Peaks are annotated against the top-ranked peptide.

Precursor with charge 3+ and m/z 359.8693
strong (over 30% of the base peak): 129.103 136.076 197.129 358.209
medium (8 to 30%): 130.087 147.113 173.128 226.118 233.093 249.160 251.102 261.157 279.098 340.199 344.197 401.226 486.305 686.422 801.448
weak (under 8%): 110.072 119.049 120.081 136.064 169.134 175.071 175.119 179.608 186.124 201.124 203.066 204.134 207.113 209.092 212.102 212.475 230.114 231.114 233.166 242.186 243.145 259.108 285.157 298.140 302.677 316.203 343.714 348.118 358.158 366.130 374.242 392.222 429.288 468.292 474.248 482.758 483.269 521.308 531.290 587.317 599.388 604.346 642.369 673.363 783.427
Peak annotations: 147.113 -> y1, 204.134 -> y2, 261.157 -> y3, 358.209 -> y4, 179.608 -> y4 2+, 486.305 -> y5, 599.388 -> y6, 686.422 -> y7, 343.714 -> y7 2+, 801.448 -> y8, 401.226 -> y8 2+, 482.758 -> y9 2+, 129.103 -> y1-H2O, 130.087 -> y1-NH3, 186.124 -> y2-H2O, 243.145 -> y3-H2O, 340.199 -> y4-H2O, 392.222 -> y8-H2O 2+, 474.248 -> y9-NH3 2+, 249.160 -> a2, 173.128 -> internal-SL-CO, 175.071 -> internal-DS-CO, 201.124 -> internal-SL, 203.066 -> internal-DS, 212.102 -> internal-PGG, 242.186 -> internal-LK, 251.102 -> internal-YD-CO, 279.098 -> internal-YD, 348.118 -> internal-YDS-H2O, 366.130 -> internal-YDS, 136.076 -> imm. Y
Proposed peptide: IYDSLKPGGK
P(correct): 99%
Competing matches: -
Modifications: none; Molecular formula: C49H80N12O15; Intensity explained: 76%; Bond coverage: 9 of 9; Species: Clostridioides difficile; Precursor neutral mass: 1076.586 Da

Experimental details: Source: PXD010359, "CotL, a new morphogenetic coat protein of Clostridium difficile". Organism: Clostridioides difficile 630. Recorded for this sample: strain: 630; material: spores; extract: total spore proteins, urea 8 M. The protease here was trypsin. Instrument = Q Exactive HF; fragmentation = HCD.